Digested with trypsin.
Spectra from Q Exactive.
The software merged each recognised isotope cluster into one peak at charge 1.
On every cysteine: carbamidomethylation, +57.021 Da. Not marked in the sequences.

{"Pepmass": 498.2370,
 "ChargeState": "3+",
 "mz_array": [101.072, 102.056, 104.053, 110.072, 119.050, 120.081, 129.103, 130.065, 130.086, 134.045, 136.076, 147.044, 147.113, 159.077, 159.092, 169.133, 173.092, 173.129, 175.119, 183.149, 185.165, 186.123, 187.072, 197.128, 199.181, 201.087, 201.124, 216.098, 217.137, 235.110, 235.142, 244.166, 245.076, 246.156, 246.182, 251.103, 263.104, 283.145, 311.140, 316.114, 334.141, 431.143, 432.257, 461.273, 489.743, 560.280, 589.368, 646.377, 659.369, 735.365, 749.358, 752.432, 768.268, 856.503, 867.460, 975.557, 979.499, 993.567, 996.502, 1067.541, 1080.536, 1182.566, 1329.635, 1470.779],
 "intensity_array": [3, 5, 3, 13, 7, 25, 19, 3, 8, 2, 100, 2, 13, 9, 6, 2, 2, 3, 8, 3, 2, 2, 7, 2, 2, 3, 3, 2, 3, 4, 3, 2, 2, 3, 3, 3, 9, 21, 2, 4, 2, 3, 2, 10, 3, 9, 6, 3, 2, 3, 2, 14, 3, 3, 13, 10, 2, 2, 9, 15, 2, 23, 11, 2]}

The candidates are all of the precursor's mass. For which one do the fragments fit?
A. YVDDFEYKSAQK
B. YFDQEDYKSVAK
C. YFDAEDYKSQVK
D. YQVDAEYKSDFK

(C)

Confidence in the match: almost certain, 99%
Fragment ions: 101.072 immonium Q; 102.056 immonium E; 120.081 immonium F; 129.103 y1-H2O; 130.086 y1-NH3; 136.076 immonium Y; 147.113 y1; 159.077 DA-CO internal; 173.092 AE-CO internal; 187.072 DA internal; 201.087 AE internal; 216.098 SQ internal; 235.110 FD-CO internal; 245.076 ED internal; 246.182 y2; 263.104 FD internal; 283.145 a2; 311.140 b2; 316.114 DAE internal; 334.141 FDA internal; 431.143 DAED internal; 461.273 y4; 589.368 y5; 752.432 y6; 867.460 y7; 996.502 y8; 1067.541 y9; 1182.566 y10; 1329.635 y11